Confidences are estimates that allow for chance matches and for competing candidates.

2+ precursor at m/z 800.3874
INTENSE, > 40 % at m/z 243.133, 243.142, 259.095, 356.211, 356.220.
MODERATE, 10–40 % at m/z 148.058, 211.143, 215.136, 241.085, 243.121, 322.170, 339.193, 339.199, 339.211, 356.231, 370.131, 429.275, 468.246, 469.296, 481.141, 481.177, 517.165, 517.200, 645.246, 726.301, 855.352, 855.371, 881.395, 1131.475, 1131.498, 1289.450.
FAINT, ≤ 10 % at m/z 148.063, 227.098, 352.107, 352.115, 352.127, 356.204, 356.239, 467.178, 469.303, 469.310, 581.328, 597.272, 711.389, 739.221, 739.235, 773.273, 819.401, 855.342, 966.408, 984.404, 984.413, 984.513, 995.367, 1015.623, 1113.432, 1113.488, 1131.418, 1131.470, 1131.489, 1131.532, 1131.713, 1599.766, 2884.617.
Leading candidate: IEIIPIQEEEEEE
Chance of being right: 0.90
Monoisotopic mass: 1598.7563 Da
Intensity explained: 28%
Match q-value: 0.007
Protein match: B-lymphocyte antigen CD20 (MS4A1, P11836)
Species: Homo sapiens
Measured neutral mass: 1598.760 Da
Residues whose order the peaks leave open: I1-E2, P5-E12
Assigned peaks: [(148.058, "y1"), (215.136, "a2"), (243.133, "b2"), (259.095, "y2-18"), (356.220, "b3"), (468.246, "internal PIQE"), (469.303, "b4"), (1131.470, "y9"), (1599.766, "parent")]

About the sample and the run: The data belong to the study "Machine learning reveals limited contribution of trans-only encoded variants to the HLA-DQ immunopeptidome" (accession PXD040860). Source species: Homo sapiens. HLA-DQ-bound peptides were purified with an HLA-DQ-specific antibody from 16 HLA-homozygous B lymphoblastoid cell lines covering 14 frequent HLA-DQ molecules. The data were used to train and evaluate a peptide presentation predictor and to test whether trans-only HLA-DQ alpha/beta variants contribute to the HLA-DQ immunopeptidome. Each cell line's eluate was fractionated by reversed-phase HPLC, and each fraction was run separately. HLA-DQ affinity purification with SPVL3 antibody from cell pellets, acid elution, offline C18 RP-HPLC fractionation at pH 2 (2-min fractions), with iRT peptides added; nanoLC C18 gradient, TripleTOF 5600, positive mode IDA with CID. The peptides went into the measurement without being digested by a protease. Acquisition instrument: TripleTOF 5600.